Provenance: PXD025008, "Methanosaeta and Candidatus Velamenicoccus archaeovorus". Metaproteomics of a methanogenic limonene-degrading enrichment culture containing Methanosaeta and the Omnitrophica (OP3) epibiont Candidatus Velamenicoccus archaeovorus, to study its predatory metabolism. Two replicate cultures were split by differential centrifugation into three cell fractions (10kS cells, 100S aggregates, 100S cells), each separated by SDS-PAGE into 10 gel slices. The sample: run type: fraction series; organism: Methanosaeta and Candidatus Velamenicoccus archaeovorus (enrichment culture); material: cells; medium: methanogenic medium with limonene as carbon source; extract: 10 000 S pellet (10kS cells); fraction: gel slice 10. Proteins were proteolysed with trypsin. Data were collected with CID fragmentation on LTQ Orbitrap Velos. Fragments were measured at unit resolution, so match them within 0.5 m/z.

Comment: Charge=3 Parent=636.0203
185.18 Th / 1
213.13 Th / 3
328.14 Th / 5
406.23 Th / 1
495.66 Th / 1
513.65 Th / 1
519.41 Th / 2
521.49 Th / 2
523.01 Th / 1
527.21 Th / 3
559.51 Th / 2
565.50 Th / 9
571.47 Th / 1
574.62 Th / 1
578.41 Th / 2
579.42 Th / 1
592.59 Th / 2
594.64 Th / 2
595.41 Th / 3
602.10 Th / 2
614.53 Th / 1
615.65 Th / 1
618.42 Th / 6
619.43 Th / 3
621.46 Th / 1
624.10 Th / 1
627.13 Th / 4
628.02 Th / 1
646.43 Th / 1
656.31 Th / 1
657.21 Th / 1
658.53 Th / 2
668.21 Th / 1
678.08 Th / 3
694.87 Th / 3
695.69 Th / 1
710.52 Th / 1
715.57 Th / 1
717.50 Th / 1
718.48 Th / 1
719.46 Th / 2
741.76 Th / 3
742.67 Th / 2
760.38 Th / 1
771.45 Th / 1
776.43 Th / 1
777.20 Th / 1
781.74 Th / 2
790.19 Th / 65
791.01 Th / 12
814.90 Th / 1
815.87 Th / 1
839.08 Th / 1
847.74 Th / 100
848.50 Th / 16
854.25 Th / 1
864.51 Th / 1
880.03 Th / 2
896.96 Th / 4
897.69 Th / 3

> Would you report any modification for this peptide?
Modifications to report: none.

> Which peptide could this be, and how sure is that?
IVDPGLKPYGFSLLGAMK
Assignment confidence: 99%
Could also be: none close

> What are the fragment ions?
  790.19 y15++
  527.21 y15+++
  847.74 y16++
  565.50 y16+++
  896.96 y17++
  213.13 b2
  328.14 b3
  595.41 b6

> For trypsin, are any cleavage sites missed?
The peptide contains none.

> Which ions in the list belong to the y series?
y15, y16 and y17.